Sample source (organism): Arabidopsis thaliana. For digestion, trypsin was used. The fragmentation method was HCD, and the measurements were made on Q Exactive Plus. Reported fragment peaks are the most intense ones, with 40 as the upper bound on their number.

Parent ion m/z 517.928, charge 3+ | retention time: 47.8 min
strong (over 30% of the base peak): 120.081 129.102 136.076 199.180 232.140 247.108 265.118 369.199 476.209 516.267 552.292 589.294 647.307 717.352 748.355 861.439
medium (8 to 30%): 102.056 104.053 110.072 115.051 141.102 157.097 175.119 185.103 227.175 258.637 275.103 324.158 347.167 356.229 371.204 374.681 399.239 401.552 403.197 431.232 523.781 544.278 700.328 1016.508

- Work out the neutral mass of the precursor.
  It comes to 1550.762 Da, via (m/z − 1.00728) × 3.

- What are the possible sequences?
  EYGVK[GG]LTMFHGR (confidence 99%)

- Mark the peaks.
  * 102.056 = a(1)
* 104.053 = imm(M)
* 110.072 = imm(H)
* 120.081 = imm(F)
* 129.102 = internal GV-CO
* 136.076 = imm(Y)
* 157.097 = internal GV
* 175.119 = y(1)
* 185.103 = y(3) 2+
* 232.140 = y(2)
* 258.637 = y(4) 2+
* 265.118 = a(2)
* 275.103 = b(2)-H2O
* 324.158 = y(5) 2+
* 356.229 = internal K[GG]L
* 369.199 = y(3)
* 374.681 = y(6) 2+
* 401.552 = y(9) 3+
* 516.267 = y(4)
* 552.292 = y(8) 2+
* 647.307 = y(5)
* 748.355 = y(6)
* 861.439 = y(7)